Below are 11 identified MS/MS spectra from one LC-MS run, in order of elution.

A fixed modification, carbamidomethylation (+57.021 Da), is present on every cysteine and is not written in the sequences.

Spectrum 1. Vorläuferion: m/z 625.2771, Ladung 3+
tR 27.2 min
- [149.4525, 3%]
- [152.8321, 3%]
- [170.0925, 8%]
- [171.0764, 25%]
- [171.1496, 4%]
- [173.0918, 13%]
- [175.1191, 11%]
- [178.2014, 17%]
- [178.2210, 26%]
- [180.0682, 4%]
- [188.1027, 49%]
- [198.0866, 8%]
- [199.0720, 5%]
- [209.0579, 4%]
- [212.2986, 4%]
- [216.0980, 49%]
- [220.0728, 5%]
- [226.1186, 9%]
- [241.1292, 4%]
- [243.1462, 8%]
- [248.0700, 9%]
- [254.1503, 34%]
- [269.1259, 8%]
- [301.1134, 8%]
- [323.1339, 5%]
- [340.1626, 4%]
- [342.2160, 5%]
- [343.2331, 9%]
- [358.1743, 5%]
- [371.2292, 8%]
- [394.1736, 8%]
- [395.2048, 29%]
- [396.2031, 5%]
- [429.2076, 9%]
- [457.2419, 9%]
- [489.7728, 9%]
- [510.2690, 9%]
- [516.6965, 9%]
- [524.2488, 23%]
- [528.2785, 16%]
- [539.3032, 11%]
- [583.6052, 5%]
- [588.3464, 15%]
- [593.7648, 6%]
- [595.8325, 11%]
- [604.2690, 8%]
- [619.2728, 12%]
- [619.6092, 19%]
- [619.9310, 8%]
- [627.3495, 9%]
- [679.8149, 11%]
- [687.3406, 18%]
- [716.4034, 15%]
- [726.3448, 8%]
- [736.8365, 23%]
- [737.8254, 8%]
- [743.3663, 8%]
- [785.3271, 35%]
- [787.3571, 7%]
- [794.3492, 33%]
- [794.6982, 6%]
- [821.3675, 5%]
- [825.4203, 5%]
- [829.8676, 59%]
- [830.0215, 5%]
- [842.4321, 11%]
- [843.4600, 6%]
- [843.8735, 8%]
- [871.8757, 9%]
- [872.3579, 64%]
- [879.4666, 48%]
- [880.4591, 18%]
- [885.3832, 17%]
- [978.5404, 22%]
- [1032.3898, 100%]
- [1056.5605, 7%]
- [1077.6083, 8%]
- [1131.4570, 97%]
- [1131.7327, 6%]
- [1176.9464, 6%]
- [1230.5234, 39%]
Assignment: NTADNKVVCSCTEGYR
Conf.: high, 99%
Alternative assignments: -
Mods: only the fixed ones
Order not shown by the fragments: N1-T2, C11-T12, G14-Y15
Ions assigned: 175.1191 y1+ | 395.2048 y3+ | 524.2488 y4+ | 785.3271 y6+ | 872.3579 y7+ | 1032.3898 y8+ | 516.6965 y8++ | 1131.4570 y9+ | 1230.5234 y10+ | 679.8149 y11++ | 736.8365 y12++ | 794.3492 y13++ | 829.8676 y14++ | 216.0980 b2+ | 743.3663 b7+ | 842.4321 b8+ | 871.8757 y15-NH3++ | 198.0866 b2-H2O+ | 199.0720 b2-NH3+ | 269.1259 b3-H2O+ | 726.3448 b7-NH3+ | 188.1027 a2+ | 619.2728 p-H2O+++ | 243.1462 NK internal | 248.0700 CS internal | 301.1134 ADN internal | 342.2160 NKV internal | 358.1743 DNK internal | 429.2076 ADNK internal | 457.2419 DNKV internal | 619.6092 p-H2O+++ iso1
Probably mixed in: ATVVYQGERVK, charge 2, m/z 625.35; its peaks: 173.0918 b2+ | 371.2292 b4+ | 588.3464 y5+ | 716.4034 y6+ | 879.4666 y7+ | 978.5404 y8+ | 1077.6083 y9+

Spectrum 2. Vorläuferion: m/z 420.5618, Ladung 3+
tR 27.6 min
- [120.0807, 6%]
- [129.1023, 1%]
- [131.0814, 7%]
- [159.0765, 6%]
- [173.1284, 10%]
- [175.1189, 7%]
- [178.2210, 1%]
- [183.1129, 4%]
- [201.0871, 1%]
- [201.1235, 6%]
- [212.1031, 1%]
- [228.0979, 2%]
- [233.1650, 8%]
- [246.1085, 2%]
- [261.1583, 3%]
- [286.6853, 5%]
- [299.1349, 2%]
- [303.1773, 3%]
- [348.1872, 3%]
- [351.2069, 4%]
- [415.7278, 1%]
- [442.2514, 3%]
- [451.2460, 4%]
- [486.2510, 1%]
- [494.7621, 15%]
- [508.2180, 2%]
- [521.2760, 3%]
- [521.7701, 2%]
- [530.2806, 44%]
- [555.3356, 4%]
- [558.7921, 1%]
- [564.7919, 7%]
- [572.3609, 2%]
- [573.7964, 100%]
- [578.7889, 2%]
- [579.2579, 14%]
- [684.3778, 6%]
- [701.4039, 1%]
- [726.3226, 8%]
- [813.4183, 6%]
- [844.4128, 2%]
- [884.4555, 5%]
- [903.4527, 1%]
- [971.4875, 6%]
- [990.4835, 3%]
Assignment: ISASAEELRQR
Conf.: high, 99%
Alternative assignments: -
Mods: none
Order not shown by the fragments: L8-R9
Ions assigned: 175.1189 y1+ | 303.1773 y2+ | 572.3609 y4+ | 286.6853 y4++ | 701.4039 y5+ | 351.2069 y5++ | 415.7278 y6++ | 451.2460 y7++ | 494.7621 y8++ | 530.2806 y9++ | 573.7964 y10++ | 201.1235 b2+ | 442.2514 y3-NH3+ | 555.3356 y4-NH3+ | 684.3778 y5-NH3+ | 813.4183 y6-NH3+ | 884.4555 y7-NH3+ | 971.4875 y8-NH3+ | 486.2510 y8-NH3++ | 521.2760 y9-H2O++ | 521.7701 y9-NH3++ | 564.7919 y10-H2O++ | 183.1129 b2-H2O+ | 173.1284 a2+ | 131.0814 SA-CO internal | 159.0765 SA internal | 201.0871 AE internal | 228.0979 SAS-H2O internal | 246.1085 SAS internal

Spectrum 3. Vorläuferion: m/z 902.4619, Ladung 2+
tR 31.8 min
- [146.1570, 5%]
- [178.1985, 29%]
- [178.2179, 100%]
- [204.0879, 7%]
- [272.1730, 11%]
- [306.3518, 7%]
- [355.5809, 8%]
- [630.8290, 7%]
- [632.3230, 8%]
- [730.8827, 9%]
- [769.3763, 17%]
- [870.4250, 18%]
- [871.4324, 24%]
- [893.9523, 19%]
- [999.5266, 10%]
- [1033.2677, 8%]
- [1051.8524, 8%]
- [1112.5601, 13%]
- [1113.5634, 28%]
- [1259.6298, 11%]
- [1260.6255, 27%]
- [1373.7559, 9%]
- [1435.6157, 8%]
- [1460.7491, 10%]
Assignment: SKESLFNKTHSLCPR
Conf.: fairly high, 90%
Alternative assignments: -
Mods: only the fixed ones
Order not shown by the fragments: S1-F6, N7-K8, L12-C13, P14-R15
Ions assigned: 272.1730 y2+ | 632.3230 y5+ | 769.3763 y6+ | 870.4250 y7+ | 1112.5601 y9+ | 1259.6298 b11+ | 893.9523 p-NH3++

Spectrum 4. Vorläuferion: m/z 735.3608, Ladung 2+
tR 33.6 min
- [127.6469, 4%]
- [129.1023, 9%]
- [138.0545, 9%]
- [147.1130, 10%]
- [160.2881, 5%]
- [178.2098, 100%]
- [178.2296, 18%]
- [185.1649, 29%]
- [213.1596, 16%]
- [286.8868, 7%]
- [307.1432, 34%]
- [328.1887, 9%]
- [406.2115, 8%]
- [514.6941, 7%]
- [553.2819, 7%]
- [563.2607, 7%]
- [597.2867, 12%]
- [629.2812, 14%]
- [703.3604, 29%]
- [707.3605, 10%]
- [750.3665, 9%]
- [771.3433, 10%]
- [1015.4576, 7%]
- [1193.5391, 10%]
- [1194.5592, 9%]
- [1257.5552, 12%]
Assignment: LVDQDKAM[Oxidation]FVCK
Conf.: high, 99%
Alternative assignments: -
Mods: oxidation on M8
Order not shown by the fragments: L1-V2, Q4-K6, A7-M8
Ions assigned: 147.1130 y1+ | 307.1432 y2+ | 406.2115 y3+ | 553.2819 y4+ | 771.3433 y6+ | 1257.5552 y10+ | 629.2812 y10++ | 213.1596 b2+ | 328.1887 b3+ | 129.1023 y1-H2O+ | 563.2607 y9-NH3++ | 597.2867 y10-CH4SO++ | 185.1649 a2+ | 703.3604 p-CH4SO++

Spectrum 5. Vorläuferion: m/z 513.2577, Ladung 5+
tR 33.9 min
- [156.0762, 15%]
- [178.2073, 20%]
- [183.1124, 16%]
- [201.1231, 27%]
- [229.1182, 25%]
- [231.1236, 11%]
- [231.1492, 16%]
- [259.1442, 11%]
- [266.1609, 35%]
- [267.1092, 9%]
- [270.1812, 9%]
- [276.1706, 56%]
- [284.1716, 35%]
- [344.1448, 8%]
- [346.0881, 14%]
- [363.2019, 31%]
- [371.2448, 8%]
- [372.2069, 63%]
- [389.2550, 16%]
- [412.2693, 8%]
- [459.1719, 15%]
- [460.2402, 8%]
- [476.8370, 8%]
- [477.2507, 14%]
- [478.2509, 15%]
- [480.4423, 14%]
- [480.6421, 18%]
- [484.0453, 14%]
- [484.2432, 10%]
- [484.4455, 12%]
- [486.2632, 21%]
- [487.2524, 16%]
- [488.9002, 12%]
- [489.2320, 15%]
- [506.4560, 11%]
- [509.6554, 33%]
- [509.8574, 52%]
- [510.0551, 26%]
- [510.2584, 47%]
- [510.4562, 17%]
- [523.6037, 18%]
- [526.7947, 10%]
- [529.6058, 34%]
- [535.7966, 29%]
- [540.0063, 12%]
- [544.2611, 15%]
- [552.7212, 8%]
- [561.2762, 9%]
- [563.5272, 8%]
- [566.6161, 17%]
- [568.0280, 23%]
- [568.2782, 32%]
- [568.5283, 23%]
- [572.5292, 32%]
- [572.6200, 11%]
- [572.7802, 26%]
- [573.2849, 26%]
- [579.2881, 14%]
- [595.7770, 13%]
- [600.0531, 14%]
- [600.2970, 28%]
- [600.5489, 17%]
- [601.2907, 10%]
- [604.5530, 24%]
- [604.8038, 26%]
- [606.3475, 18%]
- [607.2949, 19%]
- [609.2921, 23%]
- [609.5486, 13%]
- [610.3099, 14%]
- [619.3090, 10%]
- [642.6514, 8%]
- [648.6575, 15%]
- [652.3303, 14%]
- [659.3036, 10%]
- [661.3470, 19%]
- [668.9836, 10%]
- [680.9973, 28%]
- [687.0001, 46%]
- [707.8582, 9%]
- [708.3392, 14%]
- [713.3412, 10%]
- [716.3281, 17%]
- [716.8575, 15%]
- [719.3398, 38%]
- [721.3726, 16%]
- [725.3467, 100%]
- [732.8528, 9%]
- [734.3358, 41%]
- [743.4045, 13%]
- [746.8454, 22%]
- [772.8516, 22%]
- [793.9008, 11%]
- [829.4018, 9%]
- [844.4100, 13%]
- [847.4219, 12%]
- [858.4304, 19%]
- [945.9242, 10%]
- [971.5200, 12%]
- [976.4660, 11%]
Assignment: FKLDDDLEHQGGHVLDHGHKHK
Conf.: high, 99%
Alternative assignments: -
Mods: none
Order not shown by the fragments: F1-K2, H9-Q10, G11-H13, G18-H19, H21-K22
Ions assigned: 284.1716 y2+ | 412.2693 y3+ | 606.3475 y5+ | 743.4045 y6+ | 372.2069 y6++ | 858.4304 y7+ | 971.5200 y8+ | 486.2632 y8++ | 535.7966 y9++ | 661.3470 y12++ | 793.9008 y14++ | 529.6058 y14+++ | 572.6200 y15+++ | 610.3099 y16+++ | 648.6575 y17+++ | 687.0001 y18+++ | 725.3467 y19+++ | 276.1706 b2+ | 389.2550 b3+ | 619.3090 b5+ | 734.3358 b6+ | 847.4219 b7+ | 976.4660 b8+ | 746.8454 b13++ | 607.2949 b16+++ | 266.1609 y2-H2O+ | 526.7947 y9-H2O++ | 716.8575 y13-NH3++ | 259.1442 b2-NH3+ | 371.2448 b3-H2O+ | 487.2524 b4-NH3+ | 716.3281 b6-H2O+ | 829.4018 b7-H2O+ | 844.4100 b15-NH3++ | 509.6554 p-H2O^5 | 509.8574 p-NH3^5 | 201.1231 LD-CO internal | 229.1182 LD internal | 267.1092 EH internal | 344.1448 LDD internal | 346.0881 DDD internal | 459.1719 LDDD internal | 460.2402 HGHK internal | 510.0551 p-NH3^5 iso1 | 510.2584 p-NH3^5 iso2 | 510.4562 p-NH3^5 iso3

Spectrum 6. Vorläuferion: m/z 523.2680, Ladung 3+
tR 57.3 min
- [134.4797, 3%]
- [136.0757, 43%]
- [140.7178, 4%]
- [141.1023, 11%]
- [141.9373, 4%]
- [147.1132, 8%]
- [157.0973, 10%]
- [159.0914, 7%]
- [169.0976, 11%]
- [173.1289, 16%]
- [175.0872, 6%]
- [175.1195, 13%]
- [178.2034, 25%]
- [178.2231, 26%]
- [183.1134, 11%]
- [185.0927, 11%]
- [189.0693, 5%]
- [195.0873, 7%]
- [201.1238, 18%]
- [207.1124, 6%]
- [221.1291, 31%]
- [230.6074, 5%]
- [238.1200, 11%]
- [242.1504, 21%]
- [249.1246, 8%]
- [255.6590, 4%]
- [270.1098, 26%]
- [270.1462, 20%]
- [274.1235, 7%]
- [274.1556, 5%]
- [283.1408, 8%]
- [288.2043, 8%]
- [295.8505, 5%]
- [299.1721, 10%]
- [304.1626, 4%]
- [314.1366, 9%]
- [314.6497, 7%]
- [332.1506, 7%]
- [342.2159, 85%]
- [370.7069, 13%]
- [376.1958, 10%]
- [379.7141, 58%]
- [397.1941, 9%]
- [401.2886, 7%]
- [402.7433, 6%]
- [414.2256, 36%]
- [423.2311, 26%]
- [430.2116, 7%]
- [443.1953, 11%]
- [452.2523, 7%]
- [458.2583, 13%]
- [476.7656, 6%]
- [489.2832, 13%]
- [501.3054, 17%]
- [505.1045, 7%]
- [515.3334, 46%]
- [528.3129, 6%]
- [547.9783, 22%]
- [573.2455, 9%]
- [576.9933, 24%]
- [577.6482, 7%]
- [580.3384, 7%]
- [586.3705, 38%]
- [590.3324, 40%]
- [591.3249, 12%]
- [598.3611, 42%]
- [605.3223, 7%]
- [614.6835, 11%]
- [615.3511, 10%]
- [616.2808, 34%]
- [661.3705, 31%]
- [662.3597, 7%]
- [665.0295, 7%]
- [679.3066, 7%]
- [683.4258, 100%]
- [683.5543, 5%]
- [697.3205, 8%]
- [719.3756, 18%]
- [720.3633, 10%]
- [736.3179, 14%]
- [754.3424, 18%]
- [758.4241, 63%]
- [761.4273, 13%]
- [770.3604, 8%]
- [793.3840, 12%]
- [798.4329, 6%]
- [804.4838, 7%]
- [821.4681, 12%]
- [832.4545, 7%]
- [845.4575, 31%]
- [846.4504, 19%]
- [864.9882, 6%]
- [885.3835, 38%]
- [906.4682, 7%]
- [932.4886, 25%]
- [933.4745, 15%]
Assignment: M[Oxidation]GPKGEPGDPANLLR
Conf.: high, 98%
Alternative assignments: -
Mods: oxidation on M1
Order not shown by the fragments: M1-K4, G5-E6, P7-G8
Ions assigned: 175.1195 y1+ | 288.2043 y2+ | 401.2886 y3+ | 515.3334 y4+ | 586.3705 y5+ | 683.4258 y6+ | 342.2159 y6++ | 476.7656 y9++ | 430.2116 b4+ | 616.2808 b6+ | 770.3604 b8+ | 885.3835 b9+ | 443.1953 b9++ | 238.1200 b3-CH4SO+ | 274.1235 a3+ | 270.1098 PGD internal | 283.1408 PAN internal | 299.1721 ANL internal

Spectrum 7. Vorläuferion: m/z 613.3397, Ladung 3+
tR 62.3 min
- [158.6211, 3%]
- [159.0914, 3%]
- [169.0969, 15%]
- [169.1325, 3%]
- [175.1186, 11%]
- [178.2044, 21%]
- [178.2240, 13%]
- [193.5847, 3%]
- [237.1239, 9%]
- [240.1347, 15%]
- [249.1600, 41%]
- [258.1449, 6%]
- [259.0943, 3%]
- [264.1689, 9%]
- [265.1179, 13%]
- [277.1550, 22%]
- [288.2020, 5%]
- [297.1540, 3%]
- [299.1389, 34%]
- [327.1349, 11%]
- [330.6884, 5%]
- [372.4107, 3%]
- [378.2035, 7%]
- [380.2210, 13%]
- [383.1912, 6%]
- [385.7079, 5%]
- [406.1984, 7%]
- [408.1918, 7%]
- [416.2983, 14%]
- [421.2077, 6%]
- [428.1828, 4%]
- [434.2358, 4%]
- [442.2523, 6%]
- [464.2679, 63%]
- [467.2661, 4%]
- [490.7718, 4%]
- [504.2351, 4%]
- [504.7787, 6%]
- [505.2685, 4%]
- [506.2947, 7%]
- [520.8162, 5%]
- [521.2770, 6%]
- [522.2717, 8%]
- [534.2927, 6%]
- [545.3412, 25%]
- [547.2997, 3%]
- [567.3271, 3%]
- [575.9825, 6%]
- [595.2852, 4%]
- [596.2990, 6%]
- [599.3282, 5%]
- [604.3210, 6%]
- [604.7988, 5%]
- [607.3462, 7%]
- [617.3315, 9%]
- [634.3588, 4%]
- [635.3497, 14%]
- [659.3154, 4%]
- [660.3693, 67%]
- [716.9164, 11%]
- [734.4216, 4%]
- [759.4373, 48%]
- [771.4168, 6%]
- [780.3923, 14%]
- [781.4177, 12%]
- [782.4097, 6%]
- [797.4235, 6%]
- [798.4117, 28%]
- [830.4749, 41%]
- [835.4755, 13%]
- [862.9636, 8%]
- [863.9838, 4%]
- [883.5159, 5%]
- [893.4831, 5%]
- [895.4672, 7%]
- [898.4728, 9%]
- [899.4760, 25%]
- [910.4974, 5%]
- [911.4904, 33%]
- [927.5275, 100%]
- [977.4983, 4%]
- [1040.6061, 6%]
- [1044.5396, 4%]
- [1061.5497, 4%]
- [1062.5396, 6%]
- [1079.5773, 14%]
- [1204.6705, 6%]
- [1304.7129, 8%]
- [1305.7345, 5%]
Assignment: LYEKTYLPAVDEKLR
Conf.: high, 99%
Alternative assignments: -
Mods: none
Order not shown by the fragments: T5-Y6
Ions assigned: 175.1186 y1+ | 288.2020 y2+ | 416.2983 y3+ | 545.3412 y4+ | 660.3693 y5+ | 330.6884 y5++ | 759.4373 y6+ | 380.2210 y6++ | 830.4749 y7+ | 927.5275 y8+ | 464.2679 y8++ | 1040.6061 y9+ | 1304.7129 y11+ | 716.9164 y12++ | 862.9636 y14++ | 277.1550 b2+ | 406.1984 b3+ | 534.2927 b4+ | 798.4117 b6+ | 911.4904 b7+ | 504.7787 b8++ | 1079.5773 b9+ | 264.1689 y4-H2O++ | 910.4974 y8-NH3+ | 617.3315 b5-H2O+ | 780.3923 b6-H2O+ | 893.4831 b7-H2O+ | 249.1600 a2+ | 378.2035 a3+ | 506.2947 a4+ | 169.0969 PA internal | 237.1239 TY-CO internal | 240.1347 EK-H2O internal | 258.1449 EK internal | 265.1179 TY internal | 383.1912 PAVD internal | 421.2077 YEK internal
Probably mixed in: YYTYLIM[Oxidation]NK, charge 2, m/z 612.80; its peaks: 327.1349 b2+ | 408.1918 y3+ | 428.1828 b3+ | 521.2770 y4+ | 634.3588 y5+ | 797.4235 y6+ | 898.4728 y7+

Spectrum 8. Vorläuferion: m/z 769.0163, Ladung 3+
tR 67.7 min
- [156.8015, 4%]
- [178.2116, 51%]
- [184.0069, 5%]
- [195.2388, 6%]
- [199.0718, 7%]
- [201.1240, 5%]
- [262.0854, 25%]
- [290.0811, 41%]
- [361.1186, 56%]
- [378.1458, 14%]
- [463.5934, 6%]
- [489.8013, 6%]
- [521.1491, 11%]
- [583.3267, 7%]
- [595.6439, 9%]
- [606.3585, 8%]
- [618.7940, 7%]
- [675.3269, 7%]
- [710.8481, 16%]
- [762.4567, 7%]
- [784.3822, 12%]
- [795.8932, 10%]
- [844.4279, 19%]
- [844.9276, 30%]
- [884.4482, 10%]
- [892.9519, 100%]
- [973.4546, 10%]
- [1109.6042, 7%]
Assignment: CEACPPGYSGPTHEGVGLAFAK
Conf.: fairly high, 90%
Alternative assignments: -
Mods: only the fixed ones
Order not shown by the fragments: C1-E2, G7-E14, G15-V16, G17-K22
Ions assigned: 606.3585 y6+ | 762.4567 y8+ | 795.8932 y16++ | 844.4279 y17++ | 892.9519 y18++ | 290.0811 b2+ | 361.1186 b3+ | 521.1491 b4+ | 201.1240 y2-NH3+ | 884.4482 y18-NH3++ | 262.0854 a2+ | 844.9276 y17++ iso1

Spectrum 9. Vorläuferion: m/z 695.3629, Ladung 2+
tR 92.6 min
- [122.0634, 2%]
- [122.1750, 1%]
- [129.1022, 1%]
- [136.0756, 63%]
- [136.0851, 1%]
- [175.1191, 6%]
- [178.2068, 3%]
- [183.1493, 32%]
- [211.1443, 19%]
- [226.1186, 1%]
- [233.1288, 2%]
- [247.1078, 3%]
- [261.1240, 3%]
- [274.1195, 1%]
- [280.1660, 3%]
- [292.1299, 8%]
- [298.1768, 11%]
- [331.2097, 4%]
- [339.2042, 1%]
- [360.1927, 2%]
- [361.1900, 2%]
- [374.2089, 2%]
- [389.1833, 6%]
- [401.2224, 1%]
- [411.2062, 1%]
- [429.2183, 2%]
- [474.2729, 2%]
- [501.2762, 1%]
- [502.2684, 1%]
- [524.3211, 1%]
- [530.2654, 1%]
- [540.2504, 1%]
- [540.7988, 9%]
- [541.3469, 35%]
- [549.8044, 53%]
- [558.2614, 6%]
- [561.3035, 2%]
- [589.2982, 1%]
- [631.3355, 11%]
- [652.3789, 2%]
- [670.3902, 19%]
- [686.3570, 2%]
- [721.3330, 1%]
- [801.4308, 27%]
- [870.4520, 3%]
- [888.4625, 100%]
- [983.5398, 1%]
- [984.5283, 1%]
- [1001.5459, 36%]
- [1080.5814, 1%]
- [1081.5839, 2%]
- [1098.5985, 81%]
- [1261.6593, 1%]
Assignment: GAYPLSMEPIGVR
Conf.: high, 99%
Alternative assignments: -
Mods: none
Order not shown by the fragments: G1-A2, P9-I10, G11-V12
Ions assigned: 175.1191 y1+ | 331.2097 y3+ | 541.3469 y5+ | 670.3902 y6+ | 801.4308 y7+ | 401.2224 y7++ | 888.4625 y8+ | 1001.5459 y9+ | 501.2762 y9++ | 1098.5985 y10+ | 549.8044 y10++ | 1261.6593 y11+ | 631.3355 y11++ | 292.1299 b3+ | 389.1833 b4+ | 502.2684 b5+ | 589.2982 b6+ | 524.3211 y5-NH3+ | 652.3789 y6-H2O+ | 870.4520 y8-H2O+ | 983.5398 y9-H2O+ | 984.5283 y9-NH3+ | 1080.5814 y10-H2O+ | 540.7988 y10-H2O++ | 274.1195 b3-H2O+ | 361.1900 a4+ | 474.2729 a5+ | 561.3035 a6+ | 686.3570 p-H2O++ | 183.1493 PL-CO internal | 211.1443 PL internal | 233.1288 YP-CO internal | 261.1240 YP internal | 280.1660 PLS-H2O internal | 298.1768 PLS internal | 374.2089 YPL internal | 429.2183 PLSM internal | 558.2614 PLSME internal | 136.0756 imm. Y

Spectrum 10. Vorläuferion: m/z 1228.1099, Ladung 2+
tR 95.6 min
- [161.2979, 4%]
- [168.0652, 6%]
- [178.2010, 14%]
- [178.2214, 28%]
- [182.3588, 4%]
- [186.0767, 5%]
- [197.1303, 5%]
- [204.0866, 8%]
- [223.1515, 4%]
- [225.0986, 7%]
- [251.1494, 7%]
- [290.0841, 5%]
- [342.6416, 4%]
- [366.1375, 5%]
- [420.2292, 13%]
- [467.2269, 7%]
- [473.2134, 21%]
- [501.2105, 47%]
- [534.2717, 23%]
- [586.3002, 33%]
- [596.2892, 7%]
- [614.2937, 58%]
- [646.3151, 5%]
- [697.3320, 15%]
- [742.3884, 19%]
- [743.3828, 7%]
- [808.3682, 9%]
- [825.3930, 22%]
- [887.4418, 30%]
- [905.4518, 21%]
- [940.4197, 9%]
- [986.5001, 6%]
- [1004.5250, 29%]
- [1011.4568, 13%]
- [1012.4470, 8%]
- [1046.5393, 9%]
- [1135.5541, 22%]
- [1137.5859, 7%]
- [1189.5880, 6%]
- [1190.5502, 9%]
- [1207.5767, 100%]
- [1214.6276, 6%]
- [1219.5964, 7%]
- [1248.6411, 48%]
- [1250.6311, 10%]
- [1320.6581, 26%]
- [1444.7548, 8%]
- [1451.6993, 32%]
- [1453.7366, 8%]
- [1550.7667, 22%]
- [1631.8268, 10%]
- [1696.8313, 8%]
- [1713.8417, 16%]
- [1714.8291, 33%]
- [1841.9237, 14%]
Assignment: FTDHLKYVMLPVADQYNCIK
Conf.: high, 99%
Alternative assignments: -
Mods: only the fixed ones
Order not shown by the fragments: F1-D3, P11-V12, C18-K20
Ions assigned: 420.2292 y3+ | 534.2717 y4+ | 697.3320 y5+ | 825.3930 y6+ | 940.4197 y7+ | 1011.4568 y8+ | 1207.5767 y10+ | 1320.6581 y11+ | 1451.6993 y12+ | 1550.7667 y13+ | 1713.8417 y14+ | 1841.9237 y15+ | 1046.5393 y17++ | 501.2105 b4+ | 614.2937 b5+ | 742.3884 b6+ | 905.4518 b7+ | 1004.5250 b8+ | 1135.5541 b9+ | 1248.6411 b10+ | 1444.7548 b12+ | 808.3682 y6-NH3+ | 1190.5502 y10-NH3+ | 1696.8313 y14-NH3+ | 596.2892 b5-H2O+ | 887.4418 b7-H2O+ | 986.5001 b8-H2O+ | 473.2134 a4+ | 586.3002 a5+ | 1219.5964 p-NH3++ | 197.1303 PV internal | 251.1494 HL internal | 467.2269 TDHL internal

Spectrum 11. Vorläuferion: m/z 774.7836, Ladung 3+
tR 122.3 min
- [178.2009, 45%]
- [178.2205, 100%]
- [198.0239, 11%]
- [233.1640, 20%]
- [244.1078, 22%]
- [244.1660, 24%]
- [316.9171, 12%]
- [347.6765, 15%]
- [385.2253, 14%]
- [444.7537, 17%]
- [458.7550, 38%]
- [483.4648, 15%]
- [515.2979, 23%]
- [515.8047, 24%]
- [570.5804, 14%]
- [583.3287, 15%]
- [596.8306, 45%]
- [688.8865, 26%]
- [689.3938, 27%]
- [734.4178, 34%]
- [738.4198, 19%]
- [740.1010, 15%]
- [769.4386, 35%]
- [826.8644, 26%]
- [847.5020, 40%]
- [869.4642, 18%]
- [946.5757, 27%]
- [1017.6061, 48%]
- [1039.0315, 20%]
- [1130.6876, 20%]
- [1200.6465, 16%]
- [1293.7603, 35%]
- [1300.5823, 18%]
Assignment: FGTKVVHFIYIAVLSQKFPK
Conf.: fairly high, 90%
Alternative assignments: -
Mods: none
Order not shown by the fragments: F1-H7, S15-F18, P19-K20
Ions assigned: 244.1660 y2+ | 734.4178 y6+ | 847.5020 y7+ | 946.5757 y8+ | 1017.6061 y9+ | 1130.6876 y10+ | 1293.7603 y11+ | 769.4386 b7+ | 385.2253 b7++ | 458.7550 b8++ | 515.2979 b9++ | 596.8306 b10++ | 688.8865 b12++ | 738.4198 b13++ | 689.3938 b12++ iso1

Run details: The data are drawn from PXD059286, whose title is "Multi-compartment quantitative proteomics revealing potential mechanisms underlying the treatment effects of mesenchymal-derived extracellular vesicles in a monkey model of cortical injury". This sample is of Macaca mulatta origin. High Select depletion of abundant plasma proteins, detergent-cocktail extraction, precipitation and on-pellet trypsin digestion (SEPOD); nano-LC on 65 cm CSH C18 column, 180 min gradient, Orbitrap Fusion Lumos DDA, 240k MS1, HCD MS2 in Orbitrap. Experimental condition: material: depleted plasma; health: cortical injury of primary motor cortex; time: 14 days after injury (before second infusion). Peptides were generated by digestion with trypsin. Peptides were fragmented with HCD and the spectra were recorded on Orbitrap Fusion Lumos.